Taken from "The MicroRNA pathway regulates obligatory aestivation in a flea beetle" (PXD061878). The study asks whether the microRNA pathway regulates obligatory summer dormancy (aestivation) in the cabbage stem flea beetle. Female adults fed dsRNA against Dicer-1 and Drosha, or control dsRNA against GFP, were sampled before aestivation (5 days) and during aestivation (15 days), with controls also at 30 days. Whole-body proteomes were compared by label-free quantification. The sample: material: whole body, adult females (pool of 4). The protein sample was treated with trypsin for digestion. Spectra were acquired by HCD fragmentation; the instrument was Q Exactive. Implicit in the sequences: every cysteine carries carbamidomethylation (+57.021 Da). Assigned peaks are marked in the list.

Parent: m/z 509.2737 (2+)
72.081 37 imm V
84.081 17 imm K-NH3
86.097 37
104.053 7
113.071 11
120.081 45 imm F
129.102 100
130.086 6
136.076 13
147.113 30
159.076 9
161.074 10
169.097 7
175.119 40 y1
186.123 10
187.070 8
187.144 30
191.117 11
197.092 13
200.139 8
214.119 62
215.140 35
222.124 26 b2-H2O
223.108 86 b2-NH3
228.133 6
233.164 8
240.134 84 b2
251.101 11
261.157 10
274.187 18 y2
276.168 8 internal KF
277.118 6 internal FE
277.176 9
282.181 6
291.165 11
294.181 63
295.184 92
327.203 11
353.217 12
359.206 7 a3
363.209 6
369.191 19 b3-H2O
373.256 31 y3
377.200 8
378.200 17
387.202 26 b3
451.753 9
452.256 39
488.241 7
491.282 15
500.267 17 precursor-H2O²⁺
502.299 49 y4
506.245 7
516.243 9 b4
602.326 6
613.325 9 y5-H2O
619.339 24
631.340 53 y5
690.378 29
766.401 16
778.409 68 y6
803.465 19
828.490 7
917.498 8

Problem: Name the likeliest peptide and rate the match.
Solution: [-17.0265]-QKFEEVVR
Estimated confidence: near certain, 99%

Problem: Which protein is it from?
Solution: Uncharacterized protein (PSYICH_LOCUS12801, A0A9P0CYG8), residues 64 to 71.

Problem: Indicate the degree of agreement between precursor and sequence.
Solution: Expected m/z 509.2718; deviation +3.7 ppm.

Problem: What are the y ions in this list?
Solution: y1, y2, y3, y4, y5 and y6.

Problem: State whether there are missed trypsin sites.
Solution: Missed after K2; count 1.